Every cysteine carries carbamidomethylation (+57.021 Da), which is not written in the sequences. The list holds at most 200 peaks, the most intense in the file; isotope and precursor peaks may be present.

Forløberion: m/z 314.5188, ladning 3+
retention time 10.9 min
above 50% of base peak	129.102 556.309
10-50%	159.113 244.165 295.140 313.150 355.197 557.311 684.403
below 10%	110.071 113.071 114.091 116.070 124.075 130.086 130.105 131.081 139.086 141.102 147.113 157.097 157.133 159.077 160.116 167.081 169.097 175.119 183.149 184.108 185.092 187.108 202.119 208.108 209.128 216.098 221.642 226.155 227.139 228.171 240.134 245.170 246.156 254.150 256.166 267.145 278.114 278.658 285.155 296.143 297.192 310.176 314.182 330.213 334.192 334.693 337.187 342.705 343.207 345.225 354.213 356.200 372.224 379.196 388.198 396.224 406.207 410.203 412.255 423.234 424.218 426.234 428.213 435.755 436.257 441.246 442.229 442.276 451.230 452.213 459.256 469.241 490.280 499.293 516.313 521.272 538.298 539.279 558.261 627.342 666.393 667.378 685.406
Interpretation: ASVKPSQPK
Assignment confidence: near certain
Could also be: none
PTMs: none
Chemical formula: C41H72N12O13
Theoretical neutral mass: 940.5342 Da
Precursor mass error: +0.4 ppm
Matched intensity: 89%
Bond coverage: 8 of 8
Protein match: Thioredoxin domain-containing protein 2 (TXNDC2, Q86VQ3)
Order not shown by the fragments: none
Ion assignments:
129.102 y1-H2O+
130.086 y1-NH3+
130.105 y1-H2O+ iso1
131.081 a2+
147.113 y1+
157.097 int. PS-CO
159.077 b2+
159.113 int. SV-CO
160.116 int. SV-CO iso1
167.081 int. PS-H2O
169.097 int. SV-H2O
185.092 int. PS
187.108 int. SV
216.098 int. SQ
226.155 y2-H2O+
227.139 y2-NH3+
228.171 int. VK
240.134 b3-H2O+
244.165 y2+
245.170 y2+ iso1
278.658 y5++
295.140 int. PSQ-H2O
296.143 int. PSQ-H2O iso1
313.150 int. PSQ
334.192 y6-NH3++
334.693 y6-NH3++ iso1
342.705 y6++
343.207 y6++ iso1
354.213 y3-H2O+
355.197 y3-NH3+
356.200 y3-NH3+ iso1
372.224 y3+
410.203 int. PSQP
412.255 int. SVKP
435.755 y8++
436.257 y8++ iso1
441.246 y4-H2O+
442.229 y4-NH3+
459.256 y4+
538.298 y5-H2O+
539.279 y5-NH3+
556.309 y5+
557.311 y5+ iso1
666.393 y6-H2O+
667.378 y6-NH3+
684.403 y6+
685.406 y6+ iso1

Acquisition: The sample was taken from Homo sapiens. Sample details: clinical group: histologically normal; time: adult; material: testis; extract: basic reversed-phase peptide fractionation; method: basic reversed-phase fractionation, LTQ Orbitrap Elite; fraction: 11. The digesting enzyme was trypsin. Precursor fragmentation: HCD.